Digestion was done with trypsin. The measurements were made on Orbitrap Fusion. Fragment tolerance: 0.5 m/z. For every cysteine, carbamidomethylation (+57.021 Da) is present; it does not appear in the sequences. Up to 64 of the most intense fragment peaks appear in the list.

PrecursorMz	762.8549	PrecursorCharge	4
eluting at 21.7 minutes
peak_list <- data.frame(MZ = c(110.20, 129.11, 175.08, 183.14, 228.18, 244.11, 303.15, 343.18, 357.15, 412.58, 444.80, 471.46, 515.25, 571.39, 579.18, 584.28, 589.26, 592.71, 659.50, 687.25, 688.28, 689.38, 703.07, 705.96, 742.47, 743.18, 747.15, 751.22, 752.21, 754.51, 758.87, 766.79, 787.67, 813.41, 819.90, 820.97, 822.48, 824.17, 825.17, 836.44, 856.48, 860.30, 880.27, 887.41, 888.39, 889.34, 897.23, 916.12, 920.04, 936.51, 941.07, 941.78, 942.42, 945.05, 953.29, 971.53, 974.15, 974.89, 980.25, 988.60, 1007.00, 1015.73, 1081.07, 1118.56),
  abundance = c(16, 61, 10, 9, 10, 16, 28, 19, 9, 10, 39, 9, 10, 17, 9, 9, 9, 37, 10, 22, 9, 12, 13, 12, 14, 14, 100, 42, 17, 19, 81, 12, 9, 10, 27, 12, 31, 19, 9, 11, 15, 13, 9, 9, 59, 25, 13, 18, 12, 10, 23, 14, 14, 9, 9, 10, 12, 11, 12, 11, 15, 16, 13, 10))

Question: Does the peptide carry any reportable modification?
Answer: Yes, modified as follows: oxidation on M23.

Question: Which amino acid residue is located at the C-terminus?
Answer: Arginine, i.e. R.

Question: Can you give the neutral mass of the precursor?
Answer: 3047.390 Da. Working: subtract the proton mass 1.00728 from the m/z, then multiply by 4.

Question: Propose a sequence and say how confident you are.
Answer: KVDQLTQEMSIHNFTVSAMHGDM[Oxidation]EQR (near certain, 99%)

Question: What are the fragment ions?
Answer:
- y(1), 175.08
- y(2), 303.15
- y(4), 579.18
- y(6), 751.22
- y(7), 888.39
- y(7)^2, 444.80
- y(10)^2, 589.26
- y(12)^2, 689.38
- y(14)^2, 819.90
- y(15)^3, 592.71
- y(16)^2, 945.05
- y(17)^2, 988.60
- y(17)^3, 659.50
- y(19)^2, 1118.56
- y(21)^3, 822.48
- y(22)^3, 860.30
- b(2), 228.18
- b(3), 343.18
- b(5), 584.28
- b(7), 813.41
- b(8), 942.42
- b(12)^2, 705.96
- b(14)^2, 836.44
- b(15)^2, 887.41
- b(17)^2, 980.25
- b(18)^2, 1015.73
- b(19)^2, 1081.07
- Imm-H, 110.20
- y(6) M+1, 752.21
- y(7) M+1, 889.34

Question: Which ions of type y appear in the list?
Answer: y1, y2, y4, y6, y7, y10, y12, y14, y15, y16, y17, y19, y21 and y22.

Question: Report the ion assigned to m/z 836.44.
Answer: m/z 836.44 represents b(14)^2, namely the first 14 residues (KVDQLTQEMSIHNF), charge 2+.

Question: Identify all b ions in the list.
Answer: b2, b3, b5, b7, b8, b12, b14, b15, b17, b18 and b19.